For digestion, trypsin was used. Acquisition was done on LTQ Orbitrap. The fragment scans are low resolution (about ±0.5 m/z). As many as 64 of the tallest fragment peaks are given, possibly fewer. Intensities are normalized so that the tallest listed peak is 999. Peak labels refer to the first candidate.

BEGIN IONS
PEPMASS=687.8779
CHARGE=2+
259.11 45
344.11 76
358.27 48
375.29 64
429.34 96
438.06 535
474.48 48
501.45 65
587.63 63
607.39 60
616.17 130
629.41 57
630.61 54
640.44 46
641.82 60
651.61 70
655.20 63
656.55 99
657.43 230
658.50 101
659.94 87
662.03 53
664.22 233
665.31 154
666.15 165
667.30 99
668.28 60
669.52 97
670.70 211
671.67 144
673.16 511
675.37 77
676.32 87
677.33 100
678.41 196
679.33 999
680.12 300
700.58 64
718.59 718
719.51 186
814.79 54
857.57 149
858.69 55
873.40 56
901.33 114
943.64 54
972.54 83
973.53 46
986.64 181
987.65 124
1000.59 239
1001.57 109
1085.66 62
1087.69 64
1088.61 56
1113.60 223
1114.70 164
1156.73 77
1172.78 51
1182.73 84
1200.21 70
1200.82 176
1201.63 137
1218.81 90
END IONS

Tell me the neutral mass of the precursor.
It is 1373.741 Da, since (m/z − 1.00728) × 2 gives that value.

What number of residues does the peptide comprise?
Peptide length = 12 residues.

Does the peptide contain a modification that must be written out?
The answer is yes: carbamidomethylation on the N-terminus.

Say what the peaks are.
  259.11 b3
  358.27 y3-17
  375.29 y3
  438.06 y7^2
  474.48 y4
  501.45 b5
  587.63 y10^2
  616.17 y11^2
  629.41 a6
  640.44 b6-17
  657.43 b6
  658.50 b6 M+1
  679.33 parent-18^2
  700.58 y6-18
  718.59 y6
  719.51 y6 M+1
  857.57 y7-17
  858.69 y7-17 M+1
  901.33 b8
  986.64 y8-17
  987.65 y8-17 M+1
  1000.59 b9
  1001.57 b9 M+1
  1085.66 a10
  1113.60 b10
  1114.70 b10 M+1
  1156.73 y10-17
  1172.78 a11
  1182.73 b11-18
  1200.82 b11
  1201.63 b11 M+1

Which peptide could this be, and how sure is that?
1) [Carbamidomethyl]-SGGIERPFVLSR	probable, 85%

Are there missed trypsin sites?
No site was missed.

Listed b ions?
b3, b5, b6, b8, b9, b10 and b11.

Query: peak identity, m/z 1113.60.
m/z: 1113.60 | Ion: b10 | Description: the first 10 residues (SGGIERPFVL), charge 1+